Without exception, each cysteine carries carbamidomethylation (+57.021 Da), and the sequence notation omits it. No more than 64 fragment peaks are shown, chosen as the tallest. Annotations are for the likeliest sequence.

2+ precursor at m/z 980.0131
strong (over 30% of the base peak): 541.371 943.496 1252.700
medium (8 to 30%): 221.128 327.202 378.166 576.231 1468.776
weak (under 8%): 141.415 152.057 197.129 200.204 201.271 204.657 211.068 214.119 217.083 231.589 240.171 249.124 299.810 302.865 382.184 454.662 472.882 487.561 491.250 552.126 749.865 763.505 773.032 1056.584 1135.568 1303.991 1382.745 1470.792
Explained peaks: 943.496: y8+, 1056.584: y9+ +I, 1252.700: y11+ +PV, 1468.776: y13+ +SE, 249.124: b2+ +TF, 378.166: b3+ +E, 491.250: b4+ +I, 221.128: a2+, 197.129: internal PV, 217.083: internal SE
Best candidate: TFEISEPVIPLSQSQQR
Conf.: fairly high, 90%
Formula: C86H139N23O29
Precursor mass error: +0.4 ppm
Protein match: Non-structural maintenance of chromosomes element 4 (Nsmce4a, G3XA30)
Location: 362-378
Precursor neutral mass: 1958.012 Da
Order not shown by the fragments: T1-F2, S5-E6, P7-V8, P10-R17

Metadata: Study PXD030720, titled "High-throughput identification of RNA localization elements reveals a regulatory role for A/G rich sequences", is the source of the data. The origin of the sample is Mus musculus. Sample conditions: material: RNA pull-down eluate from differentiated neuronal cell lysate; extract: desthiobiotinylated RNA affinity purification. Cleavage enzyme: trypsin. Instrument = Q Exactive HF. Fragments with a clear isotope pattern were recalculated as singly charged ions.